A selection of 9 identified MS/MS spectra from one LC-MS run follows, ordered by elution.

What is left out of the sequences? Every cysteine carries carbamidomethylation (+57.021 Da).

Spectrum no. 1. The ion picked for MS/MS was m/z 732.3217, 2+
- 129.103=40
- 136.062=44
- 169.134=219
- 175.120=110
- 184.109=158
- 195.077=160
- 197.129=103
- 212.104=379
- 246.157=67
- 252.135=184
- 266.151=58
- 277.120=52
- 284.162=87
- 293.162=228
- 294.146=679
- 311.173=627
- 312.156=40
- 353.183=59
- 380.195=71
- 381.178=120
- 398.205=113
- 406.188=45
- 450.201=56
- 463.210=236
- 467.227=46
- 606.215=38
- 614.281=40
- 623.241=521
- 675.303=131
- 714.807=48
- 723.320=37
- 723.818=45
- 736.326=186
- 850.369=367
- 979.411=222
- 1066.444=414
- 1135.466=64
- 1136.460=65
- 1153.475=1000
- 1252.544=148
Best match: NPVSSENICGCAR
Reliability: firm, 99%
PTMs: only the fixed ones; Calculated mass: 1462.6293 Da; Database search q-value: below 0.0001; Neutral mass: 1462.629 Da; Residues whose order the peaks leave open: none
Peaks accounted for: 169.134 [internal PV-CO], 175.120 [y1], 184.109 [a2], 195.077 [b2-NH3], 197.129 [internal PV], 212.104 [b2], 246.157 [y2], 266.151 [internal PVS-H2O], 284.162 [internal PVS], 293.162 [b3-H2O], 294.146 [b3-NH3], 311.173 [b3], 380.195 [b4-H2O], 381.178 [b4-NH3], 398.205 [b4], 406.188 [y3], 463.210 [y4], 467.227 [b5-H2O], 606.215 [y5-NH3], 614.281 [b6], 623.241 [y5], 675.303 [y12²⁺], 723.320 [p-H2O²⁺], 723.818 [p-NH3²⁺], 736.326 [y6], 850.369 [y7], 979.411 [y8], 1066.444 [y9], 1135.466 [y10-H2O], 1136.460 [y10-NH3], 1153.475 [y10], 1252.544 [y11]

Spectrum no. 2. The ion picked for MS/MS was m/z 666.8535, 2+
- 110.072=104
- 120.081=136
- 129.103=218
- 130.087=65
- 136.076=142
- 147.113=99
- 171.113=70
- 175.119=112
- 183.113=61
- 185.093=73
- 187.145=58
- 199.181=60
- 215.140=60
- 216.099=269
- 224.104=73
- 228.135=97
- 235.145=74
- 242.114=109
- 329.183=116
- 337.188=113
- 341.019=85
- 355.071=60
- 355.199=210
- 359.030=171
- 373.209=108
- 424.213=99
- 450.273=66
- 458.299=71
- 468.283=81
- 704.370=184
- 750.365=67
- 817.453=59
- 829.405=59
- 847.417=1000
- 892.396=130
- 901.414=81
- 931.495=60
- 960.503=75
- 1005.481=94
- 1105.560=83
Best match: IGTTLPSGEATTGK
Reliability: good, 90%
PTMs: none; Calculated mass: 1331.6933 Da; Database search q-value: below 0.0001; Neutral mass: 1331.692 Da; Residues whose order the peaks leave open: I1-G2, S7-G13
Peaks accounted for: 129.103 [y1-H2O], 130.087 [y1-NH3], 147.113 [y1], 171.113 [b2], 224.104 [internal PSG-H2O], 242.114 [internal PSG], 355.199 [b4-H2O], 373.209 [b4], 424.213 [y9²⁺], 468.283 [b5-H2O], 750.365 [y8], 829.405 [y9-H2O], 847.417 [y9], 960.503 [y10]

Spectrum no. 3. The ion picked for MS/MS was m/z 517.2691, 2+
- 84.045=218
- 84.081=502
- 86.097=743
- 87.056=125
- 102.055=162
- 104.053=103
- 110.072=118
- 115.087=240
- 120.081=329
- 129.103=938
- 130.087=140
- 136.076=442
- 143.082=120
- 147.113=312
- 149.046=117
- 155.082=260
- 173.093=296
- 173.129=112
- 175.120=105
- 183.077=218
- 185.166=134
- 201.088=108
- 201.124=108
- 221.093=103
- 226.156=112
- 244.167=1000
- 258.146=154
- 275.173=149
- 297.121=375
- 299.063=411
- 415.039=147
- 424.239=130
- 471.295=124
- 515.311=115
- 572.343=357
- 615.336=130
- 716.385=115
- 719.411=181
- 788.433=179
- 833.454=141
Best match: EANFTNIPK
Reliability: firm, 99%
PTMs: none; Calculated mass: 1032.5240 Da; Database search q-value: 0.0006; Neutral mass: 1032.524 Da; Residues whose order the peaks leave open: E1-A2, N6-I7
Peaks accounted for: 84.045 [imm(E-H2O)], 84.081 [imm(K-NH3)], 86.097 [imm(L/I)], 87.056 [imm(N)], 102.055 [a1], 120.081 [imm(F)], 129.103 [y1-H2O], 130.087 [y1-NH3], 147.113 [y1], 173.093 [a2], 183.077 [b2-H2O], 201.088 [b2], 226.156 [y2-H2O], 244.167 [y2], 297.121 [b3-H2O], 471.295 [y4], 572.343 [y5], 719.411 [y6], 833.454 [y7]

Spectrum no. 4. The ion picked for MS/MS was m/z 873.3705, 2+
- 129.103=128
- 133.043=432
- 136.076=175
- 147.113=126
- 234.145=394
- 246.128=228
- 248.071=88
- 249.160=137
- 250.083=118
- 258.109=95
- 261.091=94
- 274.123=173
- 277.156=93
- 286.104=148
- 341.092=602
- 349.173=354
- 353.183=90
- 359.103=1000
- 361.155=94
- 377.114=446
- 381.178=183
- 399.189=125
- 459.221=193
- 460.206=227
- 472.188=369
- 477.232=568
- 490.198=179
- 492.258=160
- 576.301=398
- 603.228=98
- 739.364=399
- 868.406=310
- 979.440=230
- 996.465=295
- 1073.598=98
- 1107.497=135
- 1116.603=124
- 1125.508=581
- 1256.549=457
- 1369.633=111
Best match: ESCLMEQEYVQDSK
Reliability: firm, 99%
PTMs: only the fixed ones; Calculated mass: 1744.7284 Da; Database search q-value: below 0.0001; Neutral mass: 1744.726 Da; Residues whose order the peaks leave open: E1-C3
Peaks accounted for: 129.103 [y1-H2O], 133.043 [imm(C(cam))], 136.076 [imm(Y)], 147.113 [y1], 234.145 [y2], 246.128 [internal CL-CO], 248.071 [internal SC], 258.109 [internal EQ], 261.091 [internal ME], 274.123 [internal CL], 349.173 [y3], 359.103 [b3-H2O], 361.155 [internal SCL], 377.114 [b3], 459.221 [y4-H2O], 460.206 [y4-NH3], 472.188 [b4-H2O], 477.232 [y4], 490.198 [b4], 576.301 [y5], 603.228 [b5-H2O], 739.364 [y6], 868.406 [y7], 979.440 [y8-NH3], 996.465 [y8], 1107.497 [y9-H2O], 1125.508 [y9], 1256.549 [y10], 1369.633 [y11]

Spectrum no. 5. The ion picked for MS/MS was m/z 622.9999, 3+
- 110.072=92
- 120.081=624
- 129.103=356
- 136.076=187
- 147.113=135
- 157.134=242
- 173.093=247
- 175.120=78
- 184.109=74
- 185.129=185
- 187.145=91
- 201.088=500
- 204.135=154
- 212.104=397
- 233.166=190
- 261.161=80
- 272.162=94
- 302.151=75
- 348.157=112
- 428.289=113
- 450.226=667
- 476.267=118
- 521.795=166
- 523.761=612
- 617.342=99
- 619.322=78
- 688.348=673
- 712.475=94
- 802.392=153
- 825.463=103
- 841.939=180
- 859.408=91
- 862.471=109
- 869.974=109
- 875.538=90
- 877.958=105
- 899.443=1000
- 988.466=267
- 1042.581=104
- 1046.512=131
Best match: IASDAYEELYGVKPAIK
Reliability: good, 90%
PTMs: none; Calculated mass: 1865.9775 Da; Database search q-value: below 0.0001; Neutral mass: 1865.978 Da; Residues whose order the peaks leave open: I1-A2, D4-L9, G11-K13, P14-I16
Peaks accounted for: 129.103 [y1-H2O], 136.076 [imm(Y)], 147.113 [y1], 157.134 [a2], 185.129 [b2], 272.162 [b3], 428.289 [y4], 712.475 [y7], 841.939 [y15²⁺], 875.538 [y8]
Likely co-fragmented peptide: AEFPNPDGMLR [z=2] - 175.120 [y1], 201.088 [b2], 348.157 [b3], 476.267 [y4], 688.348 [y6], 802.392 [y7], 899.443 [y8], 1046.512 [y9]

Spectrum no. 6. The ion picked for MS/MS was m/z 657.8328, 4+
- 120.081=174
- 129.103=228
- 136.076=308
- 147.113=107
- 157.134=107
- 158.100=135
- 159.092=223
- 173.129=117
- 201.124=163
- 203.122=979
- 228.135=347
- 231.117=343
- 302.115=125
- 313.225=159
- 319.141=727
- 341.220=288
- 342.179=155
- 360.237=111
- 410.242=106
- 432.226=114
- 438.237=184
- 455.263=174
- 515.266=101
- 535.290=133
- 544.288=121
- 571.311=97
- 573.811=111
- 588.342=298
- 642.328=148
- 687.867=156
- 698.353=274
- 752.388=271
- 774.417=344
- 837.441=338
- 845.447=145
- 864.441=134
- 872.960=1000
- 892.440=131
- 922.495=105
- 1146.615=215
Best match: KGSVYYLNFKPEQNDAWQELAK
Reliability: good, 90%
PTMs: none; Calculated mass: 2627.3020 Da; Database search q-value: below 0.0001; Neutral mass: 2627.302 Da; Residues whose order the peaks leave open: K1-Y5, L7-D15, Q18-A21
Peaks accounted for: 120.081 [imm(F)], 129.103 [y1-H2O], 136.076 [imm(Y)], 147.113 [y1], 159.092 [imm(W)], 201.124 [y2-NH3], 313.225 [y3-H2O], 535.290 [b5], 571.311 [y5-NH3], 588.342 [y5], 698.353 [b6], 774.417 [y6], 845.447 [y7], 892.440 [b15²⁺]

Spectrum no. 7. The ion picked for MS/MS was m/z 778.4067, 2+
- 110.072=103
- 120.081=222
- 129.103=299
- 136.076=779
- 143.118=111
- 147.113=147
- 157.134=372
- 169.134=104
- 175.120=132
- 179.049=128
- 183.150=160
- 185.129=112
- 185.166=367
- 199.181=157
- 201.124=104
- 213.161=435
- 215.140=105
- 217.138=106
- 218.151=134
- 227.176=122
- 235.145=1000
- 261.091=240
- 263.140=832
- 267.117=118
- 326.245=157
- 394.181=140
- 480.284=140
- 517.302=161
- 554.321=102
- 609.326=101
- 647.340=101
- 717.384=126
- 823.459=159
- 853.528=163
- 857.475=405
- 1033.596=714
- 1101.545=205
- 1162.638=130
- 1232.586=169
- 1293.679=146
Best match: VYMEPLTLEYVAK
Reliability: firm, 99%
PTMs: none; Calculated mass: 1554.8004 Da; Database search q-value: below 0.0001; Neutral mass: 1554.799 Da; Residues whose order the peaks leave open: V1-Y2, P5-L6, T7-L8, Y10-V11
Peaks accounted for: 129.103 [y1-H2O], 136.076 [imm(Y)], 147.113 [y1], 201.124 [y2-NH3], 215.140 [internal LT], 218.151 [y2], 235.145 [a2], 261.091 [internal ME], 263.140 [b2], 394.181 [b3], 480.284 [y4], 517.302 [y9²⁺], 554.321 [internal PLTLE], 609.326 [y5], 647.340 [y11²⁺], 717.384 [internal PLTLEY], 823.459 [y7], 1033.596 [y9], 1162.638 [y10], 1293.679 [y11]

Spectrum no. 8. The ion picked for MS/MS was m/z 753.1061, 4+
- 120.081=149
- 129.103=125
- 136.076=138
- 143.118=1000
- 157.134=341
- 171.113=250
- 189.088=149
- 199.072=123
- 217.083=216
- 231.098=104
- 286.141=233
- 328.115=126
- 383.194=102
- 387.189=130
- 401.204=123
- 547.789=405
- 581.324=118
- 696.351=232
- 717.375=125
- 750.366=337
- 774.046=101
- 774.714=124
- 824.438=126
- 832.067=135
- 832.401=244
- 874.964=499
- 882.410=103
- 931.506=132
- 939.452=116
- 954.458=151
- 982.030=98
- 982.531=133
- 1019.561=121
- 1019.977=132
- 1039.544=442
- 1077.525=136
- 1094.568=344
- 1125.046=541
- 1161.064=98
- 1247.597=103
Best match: GLDTESSAPLMFDKYMEPSTIDMFRK
Reliability: good, 90%
PTMs: none; Calculated mass: 3008.3970 Da; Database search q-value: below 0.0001; Neutral mass: 3008.395 Da; Residues whose order the peaks leave open: G1-L2, P9-L10, F12-E17, P18-I21, M23-K26
Peaks accounted for: 120.081 [imm(F)], 129.103 [y1-H2O], 136.076 [imm(Y)], 143.118 [a2], 171.113 [b2], 189.088 [internal ST], 199.072 [internal DT-H2O], 217.083 [internal DT], 231.098 [internal TE], 286.141 [b3], 387.189 [b4], 547.789 [y9²⁺], 581.324 [y4], 696.351 [y5], 750.366 [y18³⁺], 774.046 [y19³⁺], 832.067 [y21³⁺], 832.401 [y21³⁺ 13C], 954.458 [y15²⁺], 1019.977 [y16²⁺], 1094.568 [y9], 1125.046 [y18²⁺], 1247.597 [y21²⁺]

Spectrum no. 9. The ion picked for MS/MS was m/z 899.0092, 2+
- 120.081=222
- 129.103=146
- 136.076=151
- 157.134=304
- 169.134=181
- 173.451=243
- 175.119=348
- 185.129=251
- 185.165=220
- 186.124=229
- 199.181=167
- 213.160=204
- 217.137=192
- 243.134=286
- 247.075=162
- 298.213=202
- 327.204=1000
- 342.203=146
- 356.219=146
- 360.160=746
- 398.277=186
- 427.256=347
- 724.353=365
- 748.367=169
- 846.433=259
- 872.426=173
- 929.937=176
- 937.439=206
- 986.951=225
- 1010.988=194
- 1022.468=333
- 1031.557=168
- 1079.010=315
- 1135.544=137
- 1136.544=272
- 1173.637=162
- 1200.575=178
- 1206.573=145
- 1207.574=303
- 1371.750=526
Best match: VINVPTTLLGAVDAATGGK
Reliability: good, 90%
PTMs: none; Calculated mass: 1796.0044 Da; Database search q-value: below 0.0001; Neutral mass: 1796.004 Da; Residues whose order the peaks leave open: V1-I2, P5-L9, G10-K19
Peaks accounted for: 129.103 [y1-H2O], 185.165 [a2], 186.124 [y2-H2O], 213.160 [b2], 327.204 [b3], 846.433 [y10], 1371.750 [y15]

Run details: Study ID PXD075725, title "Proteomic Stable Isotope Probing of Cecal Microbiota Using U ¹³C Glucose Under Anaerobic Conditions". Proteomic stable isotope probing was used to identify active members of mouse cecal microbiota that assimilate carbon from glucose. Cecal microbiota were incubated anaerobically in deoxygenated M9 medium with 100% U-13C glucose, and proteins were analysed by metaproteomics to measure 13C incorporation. The sample: organism: mouse cecal microbiota; treatment: 100% U-13C glucose labelling; medium: deoxygenated M9 medium with 0.3 g/L sodium thioglycolate; setting: anaerobic incubation. For digestion, trypsin was used. Fragmentation was carried out by HCD, with Orbitrap Fusion Lumos as the instrument.